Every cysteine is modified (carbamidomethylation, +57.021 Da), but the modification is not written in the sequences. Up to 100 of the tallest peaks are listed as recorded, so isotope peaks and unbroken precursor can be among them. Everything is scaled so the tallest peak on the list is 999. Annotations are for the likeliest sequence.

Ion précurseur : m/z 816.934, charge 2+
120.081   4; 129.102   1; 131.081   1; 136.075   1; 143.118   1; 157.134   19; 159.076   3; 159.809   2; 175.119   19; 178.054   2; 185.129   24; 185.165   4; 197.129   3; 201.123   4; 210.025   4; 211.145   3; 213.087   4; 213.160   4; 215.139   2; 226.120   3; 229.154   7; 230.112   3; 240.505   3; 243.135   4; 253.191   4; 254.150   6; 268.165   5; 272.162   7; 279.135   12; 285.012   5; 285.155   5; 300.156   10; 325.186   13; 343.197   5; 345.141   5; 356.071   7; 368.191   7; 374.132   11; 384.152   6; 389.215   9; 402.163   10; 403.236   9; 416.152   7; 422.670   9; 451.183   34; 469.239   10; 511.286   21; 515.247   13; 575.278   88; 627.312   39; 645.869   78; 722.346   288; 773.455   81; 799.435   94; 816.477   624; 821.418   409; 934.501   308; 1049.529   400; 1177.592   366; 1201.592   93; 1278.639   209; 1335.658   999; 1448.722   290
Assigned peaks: y1+ (175.119), y3+ (389.215), y5+ (575.278), y6+ (722.346), y7+ (821.418), y8+ (934.501), y9+ (1049.529), y10+ (1177.592), y11+ (1278.639), y12+ (1335.658), b2+ (185.129), a2+ (157.134), internal GT-CO (131.081), internal GT (159.076), internal IV-CO (185.165), internal IV (213.160), internal TQ (230.112), internal IGT-H2O (254.150), internal IGT (272.162), internal TQD (345.141), internal GTQD (402.163), imm(F) (120.081)
Best candidate: AIIGTQDIVFGEVDR (prob. 99%)
Modified residues: none | Theoretical neutral mass: 1631.8519 Da | Share of listed intensity explained: 67% | Neutral mass: 1631.853 Da | Termini: one end was not made by the enzyme | Order not shown by the fragments: A1-I2, G11-E12, V13-D14

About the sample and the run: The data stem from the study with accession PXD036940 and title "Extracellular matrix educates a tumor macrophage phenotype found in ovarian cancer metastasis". Sample organism: Homo sapiens. Conditions of this sample: clinical group: ovarian cancer metastasis; extract: ECM enrichment, urea solubilization, trypsin digest. Digestion of the proteins employed trypsin. For these measurements the instrument was Q Exactive.